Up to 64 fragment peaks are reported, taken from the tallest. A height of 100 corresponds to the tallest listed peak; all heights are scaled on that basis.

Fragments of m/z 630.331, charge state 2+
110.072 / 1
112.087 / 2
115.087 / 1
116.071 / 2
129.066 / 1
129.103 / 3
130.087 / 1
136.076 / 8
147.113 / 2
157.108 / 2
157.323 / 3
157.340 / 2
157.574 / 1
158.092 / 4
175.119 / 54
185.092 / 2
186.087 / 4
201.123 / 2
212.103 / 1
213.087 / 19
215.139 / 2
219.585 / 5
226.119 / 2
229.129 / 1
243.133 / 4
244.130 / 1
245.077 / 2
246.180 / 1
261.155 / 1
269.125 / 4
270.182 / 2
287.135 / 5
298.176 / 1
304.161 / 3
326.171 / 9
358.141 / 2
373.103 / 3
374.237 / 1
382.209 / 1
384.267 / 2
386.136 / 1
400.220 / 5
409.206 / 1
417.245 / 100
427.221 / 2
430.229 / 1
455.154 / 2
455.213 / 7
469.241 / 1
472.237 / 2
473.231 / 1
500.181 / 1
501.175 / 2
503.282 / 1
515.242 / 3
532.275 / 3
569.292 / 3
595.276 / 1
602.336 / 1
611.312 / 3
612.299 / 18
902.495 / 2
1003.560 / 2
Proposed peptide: AGGATSAQIELNK
Assignment confidence: 85%
Competing matches: none close
PTMs: none
Elemental formula: C52H90N16O20
Bond coverage: 7 of 12
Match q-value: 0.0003
Neutral mass: 1258.647 Da
Cleavage: one end was not made by the enzyme
Annotation:
ion	m/z
y1	147.113
y2	261.155
y3	374.237
y4	503.282
y8	902.495
b2	129.066
b3	186.087
y1-H2O	129.103
y1-NH3	130.087
y2-NH3	244.130
a3	158.092

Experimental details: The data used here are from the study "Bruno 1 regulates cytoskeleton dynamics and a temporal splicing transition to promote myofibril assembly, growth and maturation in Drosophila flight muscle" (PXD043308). This sample is of Drosophila melanogaster origin. The sample: material: flight muscle. Proteolytic enzyme: trypsin. Acquisition: HCD on Q Exactive HF.